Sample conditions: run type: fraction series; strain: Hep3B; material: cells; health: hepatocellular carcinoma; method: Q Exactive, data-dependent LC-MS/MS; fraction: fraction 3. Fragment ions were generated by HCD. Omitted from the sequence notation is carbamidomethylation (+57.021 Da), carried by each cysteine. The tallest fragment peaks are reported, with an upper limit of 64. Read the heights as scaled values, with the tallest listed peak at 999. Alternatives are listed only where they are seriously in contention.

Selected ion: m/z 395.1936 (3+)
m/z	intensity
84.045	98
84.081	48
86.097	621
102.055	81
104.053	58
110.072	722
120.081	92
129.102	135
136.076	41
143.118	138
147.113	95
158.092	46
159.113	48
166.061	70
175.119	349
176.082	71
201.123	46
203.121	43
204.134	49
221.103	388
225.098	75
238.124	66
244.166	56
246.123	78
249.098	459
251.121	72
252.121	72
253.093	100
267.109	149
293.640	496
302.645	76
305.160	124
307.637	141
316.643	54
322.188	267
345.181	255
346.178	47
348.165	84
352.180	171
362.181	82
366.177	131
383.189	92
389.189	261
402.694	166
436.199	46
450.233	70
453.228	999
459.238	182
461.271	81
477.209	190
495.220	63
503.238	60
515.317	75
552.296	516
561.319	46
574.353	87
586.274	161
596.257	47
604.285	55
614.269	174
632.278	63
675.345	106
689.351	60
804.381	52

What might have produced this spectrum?
EHLDHVMFR (confidence 99%)

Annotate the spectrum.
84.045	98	immonium E-H2O
84.081	48	unknown
86.097	621	immonium L/I
102.055	81	a1
104.053	58	immonium M
110.072	722	immonium H
120.081	92	immonium F
129.102	135	unknown
136.076	41	unknown
143.118	138	unknown
147.113	95	unknown
158.092	46	y1-NH3
159.113	48	unknown
166.061	70	unknown
175.119	349	y1
176.082	71	unknown
201.123	46	unknown
203.121	43	unknown
204.134	49	unknown
221.103	388	unknown
225.098	75	internal-DH-CO
238.124	66	unknown
244.166	56	unknown
246.123	78	unknown
249.098	459	b2-H2O
251.121	72	unknown
252.121	72	unknown
253.093	100	internal-DH
267.109	149	b2
293.640	496	unknown
302.645	76	unknown
305.160	124	y2-NH3
307.637	141	b5-H2O^2
316.643	54	b5^2
322.188	267	y2
345.181	255	y5^2
346.178	47	unknown
348.165	84	unknown
352.180	171	y8^3
362.181	82	b3-H2O
366.177	131	b6^2
383.189	92	unknown
389.189	261	precursor-H2O^3
402.694	166	y6^2
436.199	46	y3-NH3
450.233	70	y7-H2O^2
453.228	999	y3
459.238	182	y7^2
461.271	81	unknown
477.209	190	b4-H2O
495.220	63	b4
503.238	60	internal-HLDH
515.317	75	unknown
552.296	516	y4
561.319	46	unknown
574.353	87	unknown
586.274	161	unknown
596.257	47	unknown
604.285	55	a5
614.269	174	b5-H2O
632.278	63	b5
675.345	106	unknown
689.351	60	y5
804.381	52	y6